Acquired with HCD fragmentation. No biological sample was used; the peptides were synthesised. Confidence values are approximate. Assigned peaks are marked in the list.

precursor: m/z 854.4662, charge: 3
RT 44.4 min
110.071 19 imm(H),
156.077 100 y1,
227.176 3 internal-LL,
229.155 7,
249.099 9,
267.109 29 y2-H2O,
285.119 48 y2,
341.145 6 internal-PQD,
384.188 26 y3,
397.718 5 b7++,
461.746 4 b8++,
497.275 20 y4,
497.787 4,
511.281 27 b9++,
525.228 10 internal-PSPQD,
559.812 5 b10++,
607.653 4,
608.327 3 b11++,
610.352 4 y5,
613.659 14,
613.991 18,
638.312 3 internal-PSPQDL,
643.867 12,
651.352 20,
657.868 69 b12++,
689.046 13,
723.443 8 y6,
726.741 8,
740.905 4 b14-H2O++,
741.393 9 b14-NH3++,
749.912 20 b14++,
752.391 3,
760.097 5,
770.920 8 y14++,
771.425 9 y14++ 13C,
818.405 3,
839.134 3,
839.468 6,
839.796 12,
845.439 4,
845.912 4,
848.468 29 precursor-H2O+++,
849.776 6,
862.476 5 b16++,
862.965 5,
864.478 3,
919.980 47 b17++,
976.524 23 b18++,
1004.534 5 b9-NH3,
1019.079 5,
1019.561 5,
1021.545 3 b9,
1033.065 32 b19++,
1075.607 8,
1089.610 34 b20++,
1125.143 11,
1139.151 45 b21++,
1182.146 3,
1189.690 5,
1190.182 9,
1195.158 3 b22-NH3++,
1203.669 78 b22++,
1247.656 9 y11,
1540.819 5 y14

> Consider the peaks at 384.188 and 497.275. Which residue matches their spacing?
The spacing of 113.087 matches leucine or isoleucine (L/I), whose residue mass is 113.084.

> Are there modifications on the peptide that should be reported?
No, nothing to report.

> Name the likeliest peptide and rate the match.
{"RTPRPGEQVPPVPSPQDLLLVEH": 0.99}

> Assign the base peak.
m/z 156.077 is labelled y1, which refers to the last residue (H), charge 1+.

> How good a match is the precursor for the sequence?
The m/z should be 854.4660 in theory, so the error is +0.2 ppm.

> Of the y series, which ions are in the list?
y1, y2, y3, y4, y5, y6, y11 and y14.